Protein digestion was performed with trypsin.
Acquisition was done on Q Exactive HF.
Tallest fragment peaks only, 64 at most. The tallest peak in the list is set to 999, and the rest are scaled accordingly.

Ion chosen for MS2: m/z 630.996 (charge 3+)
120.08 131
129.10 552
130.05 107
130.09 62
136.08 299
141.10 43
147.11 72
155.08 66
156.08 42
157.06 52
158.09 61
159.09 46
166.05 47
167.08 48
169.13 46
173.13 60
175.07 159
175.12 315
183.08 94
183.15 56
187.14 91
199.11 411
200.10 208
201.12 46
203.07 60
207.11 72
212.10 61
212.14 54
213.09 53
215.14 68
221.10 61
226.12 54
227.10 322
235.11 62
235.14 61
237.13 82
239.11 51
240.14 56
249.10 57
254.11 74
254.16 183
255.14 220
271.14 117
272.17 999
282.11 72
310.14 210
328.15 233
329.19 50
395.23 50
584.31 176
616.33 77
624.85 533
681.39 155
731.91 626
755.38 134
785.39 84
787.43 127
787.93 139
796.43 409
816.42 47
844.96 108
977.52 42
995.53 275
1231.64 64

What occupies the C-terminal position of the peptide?
R, arginine.

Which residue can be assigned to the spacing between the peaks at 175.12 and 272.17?
The step is 97.05; proline (P) has residue mass 97.05 and matches it.

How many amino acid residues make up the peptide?
17 residues.

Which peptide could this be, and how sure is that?
DSPETIPRPISNPSQPR [very high, 99%]

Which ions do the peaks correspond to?
| m/z | ion |
|---|---|
| 158.09 | y1-NH3 |
| 173.13 | internal-IS-CO |
| 175.07 | a2 |
| 175.12 | y1 |
| 187.14 | internal-TI-CO |
| 199.11 | internal-PE-CO |
| 201.12 | internal-IS |
| 203.07 | b2 |
| 212.10 | internal-NP |
| 215.14 | internal-TI |
| 226.12 | internal-QP |
| 227.10 | internal-PE |
| 254.16 | y2-H2O |
| 255.14 | y2-NH3 |
| 272.17 | y2 |
| 282.11 | b3-H2O |
| 310.14 | internal-PET-H2O |
| 328.15 | internal-PET |
| 584.31 | y5 |
| 616.33 | y11-NH3²⁺ |
| 624.85 | y11²⁺ |
| 681.39 | y12²⁺ |
| 731.91 | y13²⁺ |
| 785.39 | y7 |
| 787.43 | y14-H2O²⁺ |
| 787.93 | y14-H2O²⁺+i |
| 796.43 | y14²⁺ |
| 844.96 | y15²⁺ |
| 977.52 | y9-H2O |
| 995.53 | y9 |

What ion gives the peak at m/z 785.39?
What appears at m/z 785.39 is y7, namely the last 7 residues (SNPSQPR), charge 1+.

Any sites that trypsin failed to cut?
Missed sites: 0.

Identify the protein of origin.
ATP-dependent RNA helicase dhh1 (dhh1, A1D8G1, Neosartorya fischeri), residues 422 to 438 (shared; other genes: 3).

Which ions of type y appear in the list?
y1, y2, y5, y7, y9, y11, y12, y13, y14 and y15.